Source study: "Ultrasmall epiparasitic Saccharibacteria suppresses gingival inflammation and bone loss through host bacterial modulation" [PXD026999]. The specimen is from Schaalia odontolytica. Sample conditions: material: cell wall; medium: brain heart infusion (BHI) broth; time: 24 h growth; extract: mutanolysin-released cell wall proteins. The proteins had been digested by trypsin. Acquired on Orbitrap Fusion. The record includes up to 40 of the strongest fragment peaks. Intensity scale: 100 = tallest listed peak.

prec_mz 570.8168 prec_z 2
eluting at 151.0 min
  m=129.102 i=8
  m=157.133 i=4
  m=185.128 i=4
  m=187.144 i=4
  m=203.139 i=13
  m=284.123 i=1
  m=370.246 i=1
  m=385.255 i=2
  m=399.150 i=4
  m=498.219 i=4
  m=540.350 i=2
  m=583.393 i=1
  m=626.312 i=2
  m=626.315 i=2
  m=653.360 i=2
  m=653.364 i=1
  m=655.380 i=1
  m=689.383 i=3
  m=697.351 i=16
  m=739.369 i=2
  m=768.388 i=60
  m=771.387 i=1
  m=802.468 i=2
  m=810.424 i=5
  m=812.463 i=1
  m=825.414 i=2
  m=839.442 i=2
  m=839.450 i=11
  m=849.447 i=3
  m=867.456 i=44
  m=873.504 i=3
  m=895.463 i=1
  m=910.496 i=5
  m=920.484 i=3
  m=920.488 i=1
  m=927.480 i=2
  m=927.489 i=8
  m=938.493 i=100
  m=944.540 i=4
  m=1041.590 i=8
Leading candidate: AGLKPGEDVALA
Posterior probability: 90%
Chemical formula: C50H85N13O17
Share of listed intensity explained: 71%
Cleavages seen: 5 of 11
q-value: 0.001
Protein: Enolase (eno, A0A2X0U5Q7)
Position in protein: 250-261
Precursor neutral mass: 1139.619 Da
Peak identities:
185.128 → y2-H2O
203.139 → y2
284.123 → int(PGE)
370.246 → b4
399.150 → int(PGED)
498.219 → int(PGEDV)
653.364 → b7
768.388 → b8
771.387 → y8
849.447 → b9-H2O
867.456 → b9
910.496 → a10
920.484 → b10-H2O
938.493 → b10